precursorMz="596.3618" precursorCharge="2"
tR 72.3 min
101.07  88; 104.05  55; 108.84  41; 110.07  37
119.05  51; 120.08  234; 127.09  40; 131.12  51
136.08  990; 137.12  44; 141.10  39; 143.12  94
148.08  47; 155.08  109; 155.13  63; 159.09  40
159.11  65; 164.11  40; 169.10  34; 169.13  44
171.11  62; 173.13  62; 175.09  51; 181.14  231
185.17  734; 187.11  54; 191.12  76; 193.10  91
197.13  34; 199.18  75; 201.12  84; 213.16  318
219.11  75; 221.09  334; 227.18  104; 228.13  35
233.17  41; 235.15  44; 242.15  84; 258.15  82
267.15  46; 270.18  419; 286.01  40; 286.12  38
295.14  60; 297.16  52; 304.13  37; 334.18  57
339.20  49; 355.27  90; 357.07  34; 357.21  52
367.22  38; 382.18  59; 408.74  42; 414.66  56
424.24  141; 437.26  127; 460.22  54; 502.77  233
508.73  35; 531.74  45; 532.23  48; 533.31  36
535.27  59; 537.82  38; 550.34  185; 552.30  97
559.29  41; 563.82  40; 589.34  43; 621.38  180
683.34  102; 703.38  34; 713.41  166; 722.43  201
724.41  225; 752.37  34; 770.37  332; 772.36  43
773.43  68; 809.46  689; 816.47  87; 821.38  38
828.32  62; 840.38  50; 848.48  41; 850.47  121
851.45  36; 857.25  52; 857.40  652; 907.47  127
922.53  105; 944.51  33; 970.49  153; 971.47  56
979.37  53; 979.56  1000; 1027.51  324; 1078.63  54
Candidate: IVGLSTALANAR[+6.0201] (99%)
Mods: a heavy SILAC label on R12 | Precursor error: +1.0 ppm | Bond coverage: 9 of 11 | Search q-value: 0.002
Interpreted peaks:
  164.11 y1-NH3
  181.14 y1
  185.17 a2
  213.16 b2
  258.15 internal GLS
  270.18 b3
  437.26 y4
  533.31 y5-NH3
  550.34 y5
  621.38 y6
  722.43 y7
  809.46 y8
  979.56 y10
  1078.63 y11

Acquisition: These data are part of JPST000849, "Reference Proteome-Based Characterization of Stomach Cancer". Organism(s): Homo sapiens. The enzyme used for digestion was trypsin. The fragmentation method was HCD, and the measurements were made on Q Exactive.